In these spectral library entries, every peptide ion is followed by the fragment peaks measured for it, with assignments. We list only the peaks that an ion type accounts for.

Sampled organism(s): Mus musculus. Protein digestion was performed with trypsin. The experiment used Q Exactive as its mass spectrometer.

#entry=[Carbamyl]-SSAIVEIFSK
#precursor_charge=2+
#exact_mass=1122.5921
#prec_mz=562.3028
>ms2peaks
102.055:198(imm(E)) 103.050:77(a1) 120.081:1000(imm(F)) 129.102:295(y1-H2O) 130.086:100(y1-NH3) 131.045:163(b1) 147.112:304(y1) 157.134:121(internal AI-CO)
185.128:152(internal AI) 185.165:126(internal IV-CO) 200.067:602(b2-H2O) 201.125:79(internal VE-CO) 213.160:117(internal IV) 215.138:89(internal EI-CO) 218.077:94(b2) 229.119:244(internal VE)
234.145:394(y2) 243.133:115(internal EI) 271.103:811(b3-H2O) 289.113:683(b3) 342.203:313(internal IVE) 381.213:609(y3) 402.197:167(b4) 489.268:71(internal VEIF)
494.298:356(y4) 623.341:386(y5) 722.408:915(y6) 835.491:385(y7) 906.529:131(y8) 993.559:78(y9)
Assignment confidence: probable, 90%